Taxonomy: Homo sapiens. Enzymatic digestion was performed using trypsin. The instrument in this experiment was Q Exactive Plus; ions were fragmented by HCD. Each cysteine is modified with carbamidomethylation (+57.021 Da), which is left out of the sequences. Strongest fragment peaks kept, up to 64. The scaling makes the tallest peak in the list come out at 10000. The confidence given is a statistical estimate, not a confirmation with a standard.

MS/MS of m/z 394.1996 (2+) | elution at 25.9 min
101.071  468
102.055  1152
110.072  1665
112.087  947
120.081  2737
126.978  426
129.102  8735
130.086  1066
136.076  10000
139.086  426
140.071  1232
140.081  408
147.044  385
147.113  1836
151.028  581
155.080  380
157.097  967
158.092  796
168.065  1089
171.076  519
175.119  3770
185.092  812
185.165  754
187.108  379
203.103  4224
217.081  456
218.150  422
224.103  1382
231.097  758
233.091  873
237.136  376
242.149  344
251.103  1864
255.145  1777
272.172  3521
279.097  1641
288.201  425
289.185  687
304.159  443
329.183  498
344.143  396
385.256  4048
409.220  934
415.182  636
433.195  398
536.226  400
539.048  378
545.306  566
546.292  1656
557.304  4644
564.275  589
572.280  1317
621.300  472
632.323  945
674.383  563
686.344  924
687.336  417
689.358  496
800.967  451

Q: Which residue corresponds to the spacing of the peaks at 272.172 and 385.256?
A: Spacing 113.084 -> leucine or isoleucine (L/I), residue mass 113.084.

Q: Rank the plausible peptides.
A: TEGDIPR
Estimated confidence: 0.98
Alternative assignments: n/a

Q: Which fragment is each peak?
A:
y1 175.119
y2 272.172
y3 385.256
y5 557.304
y6 686.344
b2 231.097
y1-NH3 158.092
y2-NH3 255.145
a2 203.103
int EGDI 415.182
Imm-E 102.055
Imm-R-NH3 112.087

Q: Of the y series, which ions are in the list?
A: y1, y2, y3, y5 and y6.

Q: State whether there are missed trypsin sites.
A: No, none.